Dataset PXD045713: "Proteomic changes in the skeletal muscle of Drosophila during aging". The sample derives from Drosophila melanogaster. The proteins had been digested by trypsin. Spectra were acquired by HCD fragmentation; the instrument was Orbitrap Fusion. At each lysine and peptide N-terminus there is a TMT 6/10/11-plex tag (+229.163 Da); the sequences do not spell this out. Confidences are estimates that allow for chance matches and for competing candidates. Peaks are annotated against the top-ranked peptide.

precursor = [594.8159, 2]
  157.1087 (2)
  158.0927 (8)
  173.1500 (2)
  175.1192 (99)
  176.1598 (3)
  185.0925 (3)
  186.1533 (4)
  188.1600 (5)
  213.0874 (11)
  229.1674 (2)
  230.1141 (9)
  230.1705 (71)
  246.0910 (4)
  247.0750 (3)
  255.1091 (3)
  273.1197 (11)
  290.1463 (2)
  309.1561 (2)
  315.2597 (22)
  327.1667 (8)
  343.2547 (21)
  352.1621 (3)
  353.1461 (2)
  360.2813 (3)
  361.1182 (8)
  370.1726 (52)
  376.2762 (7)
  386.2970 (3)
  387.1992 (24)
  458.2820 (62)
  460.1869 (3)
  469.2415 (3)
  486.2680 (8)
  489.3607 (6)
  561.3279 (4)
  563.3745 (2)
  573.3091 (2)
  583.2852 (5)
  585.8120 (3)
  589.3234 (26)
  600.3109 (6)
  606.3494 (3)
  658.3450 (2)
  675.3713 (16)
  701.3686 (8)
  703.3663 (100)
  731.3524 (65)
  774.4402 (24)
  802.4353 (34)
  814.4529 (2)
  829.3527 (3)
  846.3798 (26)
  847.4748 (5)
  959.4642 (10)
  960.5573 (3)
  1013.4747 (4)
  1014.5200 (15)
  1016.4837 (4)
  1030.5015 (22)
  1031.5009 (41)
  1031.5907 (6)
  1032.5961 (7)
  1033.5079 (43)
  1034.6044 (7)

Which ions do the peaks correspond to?
* 175.1192 = y1 +R
* 290.1463 = y2 +D
* 387.1992 = y3 +P
* 486.2680 = y4 +V
* 600.3109 = y5 +N
* 731.3524 = y6 +M
* 846.3798 = y7 +D
* 343.2547 = b1 +I
* 458.2820 = b2 +D
* 589.3234 = b3 +M
* 703.3663 = b4 +N
* 802.4353 = b5 +V
* 1014.5200 = b7 +PD
* 157.1087 = y1-18
* 158.0927 = y1-17
* 273.1197 = y2-17
* 370.1726 = y3-17
* 469.2415 = y4-17
* 583.2852 = y5-17
* 829.3527 = y7-17
* 315.2597 = a1
* 561.3279 = a3
* 675.3713 = a4
* 774.4402 = a5
* 585.8120 = p-18^2
* 185.0925 = internal PD-28
* 213.0874 = internal PD
* 246.0910 = internal MN
* 247.0750 = internal DM
* 361.1182 = internal DMN
* 460.1869 = internal DMNV
* 230.1705 = whole tag

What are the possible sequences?
IDMNVPDR
P(correct): 99%

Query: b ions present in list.
b1, b2, b3, b4, b5 and b7.

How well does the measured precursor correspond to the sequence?
The calculated value is m/z 594.8159, and the resulting error is +0.1 ppm.

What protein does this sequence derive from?
Transport and Golgi organization protein 11 (Tango11, Q961C9), residues 67 to 74.